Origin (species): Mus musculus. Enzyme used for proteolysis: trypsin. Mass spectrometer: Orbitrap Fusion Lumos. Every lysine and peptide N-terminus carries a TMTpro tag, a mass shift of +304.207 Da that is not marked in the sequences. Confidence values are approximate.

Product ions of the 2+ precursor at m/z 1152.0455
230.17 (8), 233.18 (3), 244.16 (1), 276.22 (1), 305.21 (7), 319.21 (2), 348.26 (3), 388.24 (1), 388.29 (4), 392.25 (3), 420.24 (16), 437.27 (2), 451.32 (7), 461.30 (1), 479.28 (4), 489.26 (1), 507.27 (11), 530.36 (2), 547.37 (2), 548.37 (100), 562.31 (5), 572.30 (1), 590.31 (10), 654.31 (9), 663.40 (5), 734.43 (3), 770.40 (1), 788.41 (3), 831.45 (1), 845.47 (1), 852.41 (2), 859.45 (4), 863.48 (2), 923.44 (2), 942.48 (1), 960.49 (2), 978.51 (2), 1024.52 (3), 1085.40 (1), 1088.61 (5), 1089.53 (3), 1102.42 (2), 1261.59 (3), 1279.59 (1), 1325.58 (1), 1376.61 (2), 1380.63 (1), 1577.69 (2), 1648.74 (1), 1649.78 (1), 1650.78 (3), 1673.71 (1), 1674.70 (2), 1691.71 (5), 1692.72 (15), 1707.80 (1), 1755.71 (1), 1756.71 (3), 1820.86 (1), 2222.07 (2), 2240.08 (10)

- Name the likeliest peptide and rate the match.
  - DSM(+15.99)PTATEGDDEADPK	99%

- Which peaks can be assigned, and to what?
  305.21: cleaved tag | 392.25: a1 | 420.24: b1 | 451.32: y1 | 479.28: a2 | 489.26: b2-H2O | 507.27: b2 | 530.36: y2-H2O | 548.37: y2 | 590.31: b3-CH4SO | 654.31: b3 | 663.40: y3 | 734.43: y4 | 788.41: b5-CH4SO | 845.47: y5-H2O | 852.41: b5 | 859.45: b6-CH4SO | 863.48: y5 | 923.44: b6 | 960.49: y6-H2O | 978.51: y6 | 1089.53: b8-CH4SO | 1261.59: y9-H2O | 1279.59: y9 | 1325.58: b10 | 1376.61: b11-CH4SO | 1380.63: y10 | 1649.78: y13 | 1691.71: b14-CH4SO | 1755.71: b14

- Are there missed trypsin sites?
  No.